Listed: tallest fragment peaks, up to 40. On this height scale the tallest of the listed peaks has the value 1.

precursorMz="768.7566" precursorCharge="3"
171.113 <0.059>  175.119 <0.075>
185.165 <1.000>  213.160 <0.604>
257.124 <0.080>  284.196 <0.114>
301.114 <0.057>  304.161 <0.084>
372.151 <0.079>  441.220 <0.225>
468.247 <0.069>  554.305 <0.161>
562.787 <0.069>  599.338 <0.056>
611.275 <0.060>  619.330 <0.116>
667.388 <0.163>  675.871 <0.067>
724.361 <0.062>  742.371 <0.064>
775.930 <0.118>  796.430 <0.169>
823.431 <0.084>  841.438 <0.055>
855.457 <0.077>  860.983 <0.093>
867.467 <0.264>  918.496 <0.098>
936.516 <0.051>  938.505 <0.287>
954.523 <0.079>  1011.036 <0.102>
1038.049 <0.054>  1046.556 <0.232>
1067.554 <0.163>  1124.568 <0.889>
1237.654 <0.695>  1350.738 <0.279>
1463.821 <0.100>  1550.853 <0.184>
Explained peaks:
185.165: a2
1124.568: y10
1237.654: y11
213.160: b2
938.505: y8
1350.738: y12
867.467: y7
1046.556: y20++
441.220: y3
1550.853: y14
796.430: y6
1067.554: y9
667.388: y5
554.305: y4
775.930: y14++
619.330: y11++
284.196: b3
1011.036: y19++
1463.821: y13
918.496: y17++
860.983: y16++
304.161: y2
823.431: b9-H2O
257.124: int(AGQ)
372.151: int(AGQD)
954.523: b10
175.119: y1
562.787: y10++
675.871: y12++
171.113: int(VA)
301.114: int(GQD)
841.438: b9
1038.049: y20-NH3++
936.516: b10-H2O
Call: IVAGQDGLSLILGEAAELLHER
Probability: 0.99
Formula: C101H170N28O33 | Monoisotopic mass: 2303.2485 Da | Error: -0.2 ppm | Bond coverage: 18 of 21 | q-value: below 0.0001 | Protein: tRNA uridine 5-carboxymethylaminomethyl modification enzyme MnmG (mnmG, A1AXX7) | Protein's organism: Paracoccus denitrificans | Observed mass: 2303.248 Da

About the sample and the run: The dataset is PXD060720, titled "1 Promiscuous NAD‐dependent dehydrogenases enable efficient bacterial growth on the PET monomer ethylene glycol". The sample comes from Paracoccus denitrificans SD1. The sample: material: cells. The protease used was trypsin. The instrument was Orbitrap Exploris 480, and the fragmentation method was HCD.